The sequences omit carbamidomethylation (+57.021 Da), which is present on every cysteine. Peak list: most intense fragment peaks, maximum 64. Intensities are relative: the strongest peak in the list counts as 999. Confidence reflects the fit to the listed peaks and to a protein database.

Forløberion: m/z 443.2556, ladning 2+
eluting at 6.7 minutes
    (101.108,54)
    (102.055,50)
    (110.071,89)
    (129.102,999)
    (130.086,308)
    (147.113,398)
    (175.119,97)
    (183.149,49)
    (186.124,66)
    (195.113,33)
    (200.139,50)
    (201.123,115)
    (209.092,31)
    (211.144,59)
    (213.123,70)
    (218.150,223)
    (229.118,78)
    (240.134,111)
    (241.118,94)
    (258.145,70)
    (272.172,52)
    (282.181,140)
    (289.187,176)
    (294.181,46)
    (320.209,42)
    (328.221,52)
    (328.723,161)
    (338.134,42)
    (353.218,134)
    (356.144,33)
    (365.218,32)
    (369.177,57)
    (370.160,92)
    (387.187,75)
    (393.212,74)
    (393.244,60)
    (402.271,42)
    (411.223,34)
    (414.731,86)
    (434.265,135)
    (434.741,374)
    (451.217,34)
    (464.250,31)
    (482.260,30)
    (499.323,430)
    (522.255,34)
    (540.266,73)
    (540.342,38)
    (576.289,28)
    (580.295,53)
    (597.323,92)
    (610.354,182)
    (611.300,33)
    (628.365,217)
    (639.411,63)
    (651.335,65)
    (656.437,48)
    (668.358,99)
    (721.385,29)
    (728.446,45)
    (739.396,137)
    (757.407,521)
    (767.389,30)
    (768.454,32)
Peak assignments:
- 129.102: y1-H2O
- 757.407: y7
- 499.323: y5
- 147.113: y1
- 434.741: precursor-NH3^2+
- 130.086: y1-NH3
- 218.150: y2
- 628.365: y6
- 610.354: y6-H2O
- 289.187: y3
- 282.181: PLA internal
- 739.396: b7
- 353.218: PLAA internal
- 201.123: y2-NH3
- 240.134: b2-H2O
- 668.358: b6
- 241.118: b2-NH3
- 370.160: b3-NH3
- 597.323: b5
- 387.187: b3
- 258.145: b2
- 651.335: b6-NH3
- 211.144: PL internal
- 369.177: b3-H2O
- 101.108: a1
- 580.295: b5-NH3
- 200.139: y2-H2O
- 102.055: imm E
- 183.149: PL-CO internal
- 338.134: EEP-H2O internal
- 402.271: y4
- 411.223: EPLA internal
- 356.144: EEP internal
- 721.385: b7-H2O
ID: KEEPLAAK (confidence 99%)
Molecular formula: C39H68N10O13 | Matched intensity: 76% | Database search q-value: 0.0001 | From protein: Obscurin (OBSCN, Q5VST9) | Residues: 5512-5519 | Measured neutral mass: 884.497 Da | Residues whose order the peaks leave open: none

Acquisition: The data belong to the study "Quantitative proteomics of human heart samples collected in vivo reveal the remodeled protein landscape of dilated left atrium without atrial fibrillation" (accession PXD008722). The sample was taken from Homo sapiens. Sample conditions: material: right atrium biopsy; clinical group: mitral valve regurgitation; fraction: 5. The protein sample was treated with trypsin for digestion. The mass spectrometer used was Q Exactive, with HCD as the fragmentation method.